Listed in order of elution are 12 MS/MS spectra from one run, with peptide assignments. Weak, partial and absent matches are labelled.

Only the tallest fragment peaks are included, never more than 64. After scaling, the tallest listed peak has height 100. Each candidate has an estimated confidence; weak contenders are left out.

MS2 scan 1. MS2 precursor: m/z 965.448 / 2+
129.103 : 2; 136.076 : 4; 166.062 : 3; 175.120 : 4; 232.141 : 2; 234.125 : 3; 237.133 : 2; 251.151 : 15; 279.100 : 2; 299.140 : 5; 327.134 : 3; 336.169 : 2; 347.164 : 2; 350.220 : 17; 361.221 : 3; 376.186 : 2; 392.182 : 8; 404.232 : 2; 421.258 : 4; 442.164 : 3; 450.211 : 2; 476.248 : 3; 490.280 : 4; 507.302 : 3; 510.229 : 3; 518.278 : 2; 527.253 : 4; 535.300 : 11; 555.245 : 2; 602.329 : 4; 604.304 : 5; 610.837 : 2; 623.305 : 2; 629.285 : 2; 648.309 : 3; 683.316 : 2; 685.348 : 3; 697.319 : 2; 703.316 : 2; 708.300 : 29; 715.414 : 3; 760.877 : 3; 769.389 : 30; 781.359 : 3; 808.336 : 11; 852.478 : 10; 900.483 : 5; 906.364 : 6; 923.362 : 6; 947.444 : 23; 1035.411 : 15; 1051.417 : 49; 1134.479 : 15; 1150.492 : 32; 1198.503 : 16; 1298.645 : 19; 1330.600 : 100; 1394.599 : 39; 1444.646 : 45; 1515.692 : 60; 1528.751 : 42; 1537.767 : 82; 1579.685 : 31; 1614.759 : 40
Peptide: IHVANPVVEM[Oxidation]DGDEMTR at M+1 80%
Identified fragments: y1 (175.120) | y6 (708.300) | y12 (1394.599) | y14 (1579.685) | b2 (251.151) | b3 (350.220) | b4 (421.258) | b5 (535.300) | y8-CH4SO (906.364) | y9-CH4SO (1035.411) | y10-CH4SO (1134.479) | y12-CH4SO (1330.600) | y13-CH4SO (1444.646) | y15-CH4SO (1614.759) | b5-NH3 (518.278) | a5 (507.302)

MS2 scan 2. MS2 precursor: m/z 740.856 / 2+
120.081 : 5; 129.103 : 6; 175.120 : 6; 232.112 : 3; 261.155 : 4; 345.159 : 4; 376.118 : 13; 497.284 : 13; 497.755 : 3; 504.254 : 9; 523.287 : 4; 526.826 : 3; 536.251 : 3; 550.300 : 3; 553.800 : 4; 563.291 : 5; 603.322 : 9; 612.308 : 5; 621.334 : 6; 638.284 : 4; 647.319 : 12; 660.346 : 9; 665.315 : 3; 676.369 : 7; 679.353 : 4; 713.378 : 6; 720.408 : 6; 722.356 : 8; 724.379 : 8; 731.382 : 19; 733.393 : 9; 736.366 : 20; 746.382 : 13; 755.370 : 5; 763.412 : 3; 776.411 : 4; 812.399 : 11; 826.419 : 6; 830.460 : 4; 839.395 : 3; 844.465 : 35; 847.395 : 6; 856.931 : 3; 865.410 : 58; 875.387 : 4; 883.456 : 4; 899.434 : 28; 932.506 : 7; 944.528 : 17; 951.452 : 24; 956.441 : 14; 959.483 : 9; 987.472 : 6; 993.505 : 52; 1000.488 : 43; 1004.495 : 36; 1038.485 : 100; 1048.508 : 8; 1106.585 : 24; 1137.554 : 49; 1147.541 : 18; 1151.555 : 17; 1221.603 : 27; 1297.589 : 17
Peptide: EEAFC[Carbamidomethyl]LQVSQNR 90%
Identified fragments: y1 (175.120) | y4 (504.254) | y5 (603.322) | y6 (731.382) | y7 (844.465) | y8 (1004.495) | y9 (1151.555) | y8-NH3 (987.472) | imm. F (120.081)

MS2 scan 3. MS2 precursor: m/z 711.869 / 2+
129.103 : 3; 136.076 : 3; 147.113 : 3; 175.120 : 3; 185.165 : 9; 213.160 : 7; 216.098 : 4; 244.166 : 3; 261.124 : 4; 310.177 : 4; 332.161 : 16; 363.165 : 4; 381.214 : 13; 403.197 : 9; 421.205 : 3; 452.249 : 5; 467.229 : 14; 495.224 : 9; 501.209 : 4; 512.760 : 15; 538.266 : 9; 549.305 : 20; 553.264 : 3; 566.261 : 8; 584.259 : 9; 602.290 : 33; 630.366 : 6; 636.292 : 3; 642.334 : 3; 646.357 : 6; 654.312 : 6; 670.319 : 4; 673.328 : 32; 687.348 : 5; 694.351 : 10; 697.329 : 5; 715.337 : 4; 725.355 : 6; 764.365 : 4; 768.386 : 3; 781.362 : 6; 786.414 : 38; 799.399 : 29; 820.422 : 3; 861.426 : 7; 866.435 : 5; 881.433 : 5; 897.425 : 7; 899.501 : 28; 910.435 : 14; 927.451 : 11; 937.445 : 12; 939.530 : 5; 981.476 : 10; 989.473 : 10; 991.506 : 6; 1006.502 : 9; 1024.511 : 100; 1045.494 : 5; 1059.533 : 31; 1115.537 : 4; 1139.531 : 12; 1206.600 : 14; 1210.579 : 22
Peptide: VLADPQGW[Dioxidation]TLYK 85%
Identified fragments: y1 (147.113) | y2 (310.177) | y6 (799.399) | y7 (927.451) | y8 (1024.511) | y8^2 (512.760) | y9 (1139.531) | y10 (1210.579) | b2 (213.160) | y1-H2O (129.103) | y5-NH3 (725.355) | y7-NH3 (910.435) | y8-H2O (1006.502) | b4-H2O (381.214) | a2 (185.165) | internal-PQGW[Dioxidation] (501.209) | internal-PQGW[Dioxidation]TL (715.337) | imm. Y (136.076)

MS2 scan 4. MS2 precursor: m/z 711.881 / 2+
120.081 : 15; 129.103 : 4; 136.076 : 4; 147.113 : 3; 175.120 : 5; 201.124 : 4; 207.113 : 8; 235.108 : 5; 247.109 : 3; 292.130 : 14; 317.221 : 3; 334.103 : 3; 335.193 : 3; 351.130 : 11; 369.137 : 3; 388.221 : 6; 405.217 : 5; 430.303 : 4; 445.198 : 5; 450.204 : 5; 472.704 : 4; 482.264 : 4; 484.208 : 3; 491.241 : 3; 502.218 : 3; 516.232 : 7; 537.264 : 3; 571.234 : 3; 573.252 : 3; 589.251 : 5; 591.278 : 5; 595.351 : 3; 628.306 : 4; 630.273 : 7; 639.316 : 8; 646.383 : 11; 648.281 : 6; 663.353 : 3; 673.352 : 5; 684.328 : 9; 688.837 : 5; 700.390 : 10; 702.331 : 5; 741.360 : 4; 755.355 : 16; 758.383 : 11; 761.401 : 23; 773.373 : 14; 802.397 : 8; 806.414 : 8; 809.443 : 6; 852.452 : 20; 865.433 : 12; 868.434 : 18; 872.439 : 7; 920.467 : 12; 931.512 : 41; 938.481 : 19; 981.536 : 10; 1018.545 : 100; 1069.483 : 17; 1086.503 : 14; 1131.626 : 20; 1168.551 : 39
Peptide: SGFISGIDSELAVK 99%
Identified fragments: y1 (147.113) | y3 (317.221) | y4 (430.303) | y6 (646.383) | y7 (761.401) | y9 (931.512) | y10 (1018.545) | y11 (1131.626) | b3 (292.130) | b4 (405.217) | y1-H2O (129.103) | internal-IDSE (445.198) | imm. F (120.081)

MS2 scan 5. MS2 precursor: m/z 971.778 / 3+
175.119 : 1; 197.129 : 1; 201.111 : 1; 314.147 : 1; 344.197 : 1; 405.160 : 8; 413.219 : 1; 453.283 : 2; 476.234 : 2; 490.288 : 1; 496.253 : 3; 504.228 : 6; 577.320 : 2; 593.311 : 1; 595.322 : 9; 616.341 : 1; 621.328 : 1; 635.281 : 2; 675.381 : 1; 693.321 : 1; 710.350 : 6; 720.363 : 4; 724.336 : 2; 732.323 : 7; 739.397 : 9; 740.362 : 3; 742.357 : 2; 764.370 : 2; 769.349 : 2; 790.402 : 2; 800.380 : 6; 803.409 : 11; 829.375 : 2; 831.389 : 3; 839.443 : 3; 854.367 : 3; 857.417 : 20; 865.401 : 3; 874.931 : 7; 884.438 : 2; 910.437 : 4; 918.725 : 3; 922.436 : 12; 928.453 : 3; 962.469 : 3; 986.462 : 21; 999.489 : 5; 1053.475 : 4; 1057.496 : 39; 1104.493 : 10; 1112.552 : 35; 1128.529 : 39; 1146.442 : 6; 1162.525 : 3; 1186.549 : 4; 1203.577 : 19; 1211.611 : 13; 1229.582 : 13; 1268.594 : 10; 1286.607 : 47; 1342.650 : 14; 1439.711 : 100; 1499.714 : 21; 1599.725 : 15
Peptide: ELAQDEEDDTPGLGGVGTAAEFDVSYAR at M+1 90%
Identified fragments: y1 (175.119) | y4 (496.253) | y5 (595.322) | y6 (710.350) | y7 (857.417) | y8 (986.462) | y9 (1057.496) | y10 (1128.529) | y11 (1229.582) | y12 (1286.607) | y15 (1499.714) | b10 (1146.442) | y6-NH3 (693.321) | y12-H2O (1268.594) | y18-H2O^2 (874.931)

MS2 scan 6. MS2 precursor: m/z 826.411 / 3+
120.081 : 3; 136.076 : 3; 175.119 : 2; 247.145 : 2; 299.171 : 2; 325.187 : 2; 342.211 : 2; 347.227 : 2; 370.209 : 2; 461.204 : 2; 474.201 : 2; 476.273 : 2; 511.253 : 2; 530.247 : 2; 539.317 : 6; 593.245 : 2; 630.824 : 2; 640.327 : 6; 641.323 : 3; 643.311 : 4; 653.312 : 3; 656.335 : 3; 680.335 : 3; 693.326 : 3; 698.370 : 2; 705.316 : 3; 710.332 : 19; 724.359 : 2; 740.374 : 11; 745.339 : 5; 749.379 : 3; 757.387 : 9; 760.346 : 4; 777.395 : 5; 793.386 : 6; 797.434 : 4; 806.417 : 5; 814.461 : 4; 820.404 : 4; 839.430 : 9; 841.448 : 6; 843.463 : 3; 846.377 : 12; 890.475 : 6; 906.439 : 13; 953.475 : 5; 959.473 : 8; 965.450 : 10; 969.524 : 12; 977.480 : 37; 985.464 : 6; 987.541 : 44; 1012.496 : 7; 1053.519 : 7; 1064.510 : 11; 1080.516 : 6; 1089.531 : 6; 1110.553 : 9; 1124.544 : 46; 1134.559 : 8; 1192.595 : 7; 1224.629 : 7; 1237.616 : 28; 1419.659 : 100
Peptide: LANALGSETSLPSFELHEFEER at M+1 80%
Identified fragments: y1 (175.119) | y6 (846.377) | y11 (1419.659) | y11^2 (710.332) | y19^2 (1089.531) | b3 (299.171) | b4 (370.209) | y19-H2O^2 (1080.516) | b9-H2O (839.430) | precursor-NH3^3 (820.404) | internal-PSFE (461.204) | imm. F (120.081)

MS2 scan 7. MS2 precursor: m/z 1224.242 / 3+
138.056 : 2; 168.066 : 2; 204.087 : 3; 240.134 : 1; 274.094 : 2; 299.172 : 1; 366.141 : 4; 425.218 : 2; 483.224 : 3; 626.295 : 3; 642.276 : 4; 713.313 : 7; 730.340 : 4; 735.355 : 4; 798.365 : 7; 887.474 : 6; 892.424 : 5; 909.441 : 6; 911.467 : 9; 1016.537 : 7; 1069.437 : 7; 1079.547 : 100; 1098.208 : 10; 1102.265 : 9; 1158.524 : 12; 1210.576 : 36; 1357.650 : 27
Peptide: NALSDSAAPAAANPSTM[Oxidation]PEGAQEIFMPALSSTMTSGK at M+3 55%
Identified fragments: y8 (798.365) | y9 (911.467) | y11 (1079.547) | y12 (1210.576) | y13 (1357.650) | b3 (299.172) | b8 (730.340) | b5-H2O (483.224) | b7-NH3 (642.276) | b8-NH3 (713.313) | internal-AAP (240.134)

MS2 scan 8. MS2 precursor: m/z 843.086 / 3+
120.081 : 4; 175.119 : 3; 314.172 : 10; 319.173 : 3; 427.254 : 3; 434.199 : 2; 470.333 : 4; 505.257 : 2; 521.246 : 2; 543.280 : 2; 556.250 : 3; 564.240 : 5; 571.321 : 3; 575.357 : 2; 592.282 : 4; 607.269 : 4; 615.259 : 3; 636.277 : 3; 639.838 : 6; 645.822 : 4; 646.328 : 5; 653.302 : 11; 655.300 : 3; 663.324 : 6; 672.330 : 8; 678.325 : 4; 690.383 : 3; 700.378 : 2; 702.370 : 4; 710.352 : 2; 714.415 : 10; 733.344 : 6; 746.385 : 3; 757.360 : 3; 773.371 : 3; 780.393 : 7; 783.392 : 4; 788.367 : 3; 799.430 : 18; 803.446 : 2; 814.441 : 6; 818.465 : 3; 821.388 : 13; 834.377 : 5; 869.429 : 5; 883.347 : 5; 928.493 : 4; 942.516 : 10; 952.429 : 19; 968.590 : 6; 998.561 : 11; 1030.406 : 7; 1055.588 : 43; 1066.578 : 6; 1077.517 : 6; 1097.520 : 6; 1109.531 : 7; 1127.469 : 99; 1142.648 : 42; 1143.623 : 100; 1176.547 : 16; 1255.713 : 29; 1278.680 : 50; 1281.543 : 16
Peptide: VPLFGGAM[Oxidation]AC[Carbamidomethyl]DLPDTFKDVSTIR at M+1 80%
Identified fragments: y1 (175.119) | y5 (575.357) | y6 (690.383) | y7 (818.465) | y9 (1066.578) | y11 (1278.680) | y11^2 (639.838) | y15^2 (869.429) | b6 (571.321) | b22^2 (1176.547) | imm. F (120.081)

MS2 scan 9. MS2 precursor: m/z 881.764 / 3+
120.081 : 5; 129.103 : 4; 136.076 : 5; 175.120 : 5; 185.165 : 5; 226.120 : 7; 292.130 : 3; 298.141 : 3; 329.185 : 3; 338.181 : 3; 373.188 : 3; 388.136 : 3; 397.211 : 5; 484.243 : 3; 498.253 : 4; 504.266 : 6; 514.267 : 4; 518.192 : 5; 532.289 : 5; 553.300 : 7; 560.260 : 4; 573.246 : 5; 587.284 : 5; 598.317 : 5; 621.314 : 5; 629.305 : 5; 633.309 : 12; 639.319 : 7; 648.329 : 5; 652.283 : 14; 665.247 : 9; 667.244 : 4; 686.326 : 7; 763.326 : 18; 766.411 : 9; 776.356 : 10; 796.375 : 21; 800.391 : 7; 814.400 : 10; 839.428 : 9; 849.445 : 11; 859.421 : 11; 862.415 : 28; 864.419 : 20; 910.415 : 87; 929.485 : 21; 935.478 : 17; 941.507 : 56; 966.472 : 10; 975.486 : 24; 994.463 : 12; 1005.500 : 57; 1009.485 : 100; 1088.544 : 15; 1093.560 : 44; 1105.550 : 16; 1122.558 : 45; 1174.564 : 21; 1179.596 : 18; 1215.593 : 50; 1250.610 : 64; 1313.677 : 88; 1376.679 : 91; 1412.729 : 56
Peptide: VISTMSEGGLESAEGALVNYEEEVK at M+2 90%
Identified fragments: y4 (504.266) | y5 (633.309) | y6 (796.375) | y7 (910.415) | y8 (1009.485) | y9 (1122.558) | y11 (1250.610) | b5 (532.289) | b10 (975.486) | y1-H2O (129.103) | y9-NH3 (1105.550) | b5-H2O (514.267) | a2 (185.165) | internal-EEE (388.136) | imm. Y (136.076)

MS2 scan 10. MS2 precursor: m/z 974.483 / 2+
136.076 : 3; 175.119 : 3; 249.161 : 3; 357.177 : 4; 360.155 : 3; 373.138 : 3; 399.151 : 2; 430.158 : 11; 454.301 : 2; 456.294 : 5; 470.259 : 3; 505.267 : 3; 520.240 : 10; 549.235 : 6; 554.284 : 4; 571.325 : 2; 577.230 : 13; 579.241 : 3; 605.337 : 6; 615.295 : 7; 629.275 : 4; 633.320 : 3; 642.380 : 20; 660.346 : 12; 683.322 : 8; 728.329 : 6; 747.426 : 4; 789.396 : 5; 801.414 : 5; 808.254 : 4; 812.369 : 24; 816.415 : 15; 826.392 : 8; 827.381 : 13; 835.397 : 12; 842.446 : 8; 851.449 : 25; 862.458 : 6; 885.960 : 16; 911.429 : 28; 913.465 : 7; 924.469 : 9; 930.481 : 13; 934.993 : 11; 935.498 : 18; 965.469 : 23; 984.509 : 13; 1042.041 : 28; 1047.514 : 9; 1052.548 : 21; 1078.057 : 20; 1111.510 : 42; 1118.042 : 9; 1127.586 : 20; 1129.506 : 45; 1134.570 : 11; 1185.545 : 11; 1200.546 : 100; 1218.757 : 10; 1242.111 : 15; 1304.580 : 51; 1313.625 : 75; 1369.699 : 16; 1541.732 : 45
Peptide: none found

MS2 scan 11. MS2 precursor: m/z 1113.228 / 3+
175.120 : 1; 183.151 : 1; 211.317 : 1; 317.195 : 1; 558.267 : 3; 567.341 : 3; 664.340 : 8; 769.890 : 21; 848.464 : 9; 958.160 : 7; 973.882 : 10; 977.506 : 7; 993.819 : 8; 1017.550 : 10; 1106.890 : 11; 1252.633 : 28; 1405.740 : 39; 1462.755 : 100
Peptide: AAPNKLNEPDMFSGTQATPIGAFEALFAEAAR at M+2 55%
Identified fragments: y1 (175.120) | y3 (317.195) | y6 (664.340) | y8 (848.464) | y9 (977.506) | y12 (1252.633) | y14 (1462.755) | precursor-NH3^3 (1106.890)

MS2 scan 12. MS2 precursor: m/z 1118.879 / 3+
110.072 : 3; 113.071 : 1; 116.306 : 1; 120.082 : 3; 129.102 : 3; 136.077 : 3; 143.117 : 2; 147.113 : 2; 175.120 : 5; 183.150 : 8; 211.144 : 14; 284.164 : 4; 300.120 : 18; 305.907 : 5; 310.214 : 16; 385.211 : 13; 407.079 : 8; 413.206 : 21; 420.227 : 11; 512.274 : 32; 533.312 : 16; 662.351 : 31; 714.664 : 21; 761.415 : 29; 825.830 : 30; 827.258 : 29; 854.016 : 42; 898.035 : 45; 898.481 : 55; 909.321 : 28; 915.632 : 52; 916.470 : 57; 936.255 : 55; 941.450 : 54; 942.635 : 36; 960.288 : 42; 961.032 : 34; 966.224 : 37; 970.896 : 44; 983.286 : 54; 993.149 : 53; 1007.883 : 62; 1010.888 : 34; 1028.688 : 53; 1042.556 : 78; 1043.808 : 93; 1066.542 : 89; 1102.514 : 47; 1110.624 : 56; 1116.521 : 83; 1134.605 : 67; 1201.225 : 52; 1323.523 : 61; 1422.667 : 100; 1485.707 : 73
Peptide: SDPLVVC[Carbamidomethyl]TTEESGEHIIAGC[Carbamidomethyl]GELHVEIC[Carbamidomethyl]LK at M+2 90%
Identified fragments: y1 (147.113) | y3 (420.227) | y4 (533.312) | y5 (662.351) | y6 (761.415) | y7 (898.481) | y13 (1485.707) | b3 (300.120) | b4 (413.206) | b5 (512.274) | b10 (1102.514) | y1-H2O (129.102) | y16-NH3^2 (916.470) | a4 (385.211) | internal-PLV (310.214) | imm. H (110.072)

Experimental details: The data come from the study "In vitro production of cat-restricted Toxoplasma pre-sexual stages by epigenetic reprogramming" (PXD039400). Species in the dataset: Homo sapiens and Toxoplasma gondii RH. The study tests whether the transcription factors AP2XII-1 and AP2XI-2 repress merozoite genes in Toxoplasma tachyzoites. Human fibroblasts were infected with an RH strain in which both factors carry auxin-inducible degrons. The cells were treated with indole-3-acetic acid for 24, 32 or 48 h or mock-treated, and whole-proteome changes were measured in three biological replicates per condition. Sample conditions: strain: RH AP2XII-1 mAID / AP2XI-2 mAID; material: infected human foreskin fibroblast cells; genotype: AP2XII-1 and AP2XI-2 conditional double knockdown (auxin-inducible degron); treatment: indole-3-acetic acid (AP2 depletion); time: 48 h; medium: DMEM with 10% fetal bovine serum. Cleavage enzyme: trypsin. Which instrument? Q Exactive HF.